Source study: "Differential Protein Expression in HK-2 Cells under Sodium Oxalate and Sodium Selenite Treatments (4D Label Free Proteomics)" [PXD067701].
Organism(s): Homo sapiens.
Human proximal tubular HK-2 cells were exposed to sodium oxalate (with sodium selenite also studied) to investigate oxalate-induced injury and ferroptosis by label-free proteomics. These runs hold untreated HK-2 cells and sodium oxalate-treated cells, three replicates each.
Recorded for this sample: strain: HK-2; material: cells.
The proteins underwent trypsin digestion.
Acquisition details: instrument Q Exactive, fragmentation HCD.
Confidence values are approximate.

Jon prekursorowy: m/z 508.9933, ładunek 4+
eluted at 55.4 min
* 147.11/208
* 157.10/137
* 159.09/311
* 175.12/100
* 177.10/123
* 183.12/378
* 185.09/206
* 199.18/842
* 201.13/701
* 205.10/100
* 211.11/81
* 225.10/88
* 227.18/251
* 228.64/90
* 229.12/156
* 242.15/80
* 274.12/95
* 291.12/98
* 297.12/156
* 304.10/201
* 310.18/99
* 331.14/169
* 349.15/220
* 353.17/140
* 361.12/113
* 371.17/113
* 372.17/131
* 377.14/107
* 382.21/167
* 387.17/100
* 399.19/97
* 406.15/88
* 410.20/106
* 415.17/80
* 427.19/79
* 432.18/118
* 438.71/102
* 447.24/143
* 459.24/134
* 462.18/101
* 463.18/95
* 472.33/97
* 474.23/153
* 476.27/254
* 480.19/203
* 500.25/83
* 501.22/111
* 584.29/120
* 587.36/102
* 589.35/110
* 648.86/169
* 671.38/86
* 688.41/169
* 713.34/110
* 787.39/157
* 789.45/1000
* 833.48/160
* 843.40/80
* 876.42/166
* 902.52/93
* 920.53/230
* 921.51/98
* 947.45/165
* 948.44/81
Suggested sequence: EVPSWLENMAYEHHYK, 0.99
Mods: none | Theoretical neutral mass: 2031.9149 Da | Mass error: +14.3 ppm | Explained intensity: 25% | Backbone bonds with an ion: 8 of 15 | Precursor neutral mass: 2031.944 Da | Termini: one end was not made by the enzyme | Residues the ladder does not order: E1-V2, P3-M9
Annotated peaks: y1 (147.11), y2 (310.18), y3 (447.24), y4 (584.29), y5 (713.34), y6 (876.42), y6^2 (438.71), y7 (947.45), y7^2 (474.23), b2 (229.12), b2-H2O (211.11), a2 (201.13), PSW internal (371.17), AYEH internal (501.22), imm. W (159.09)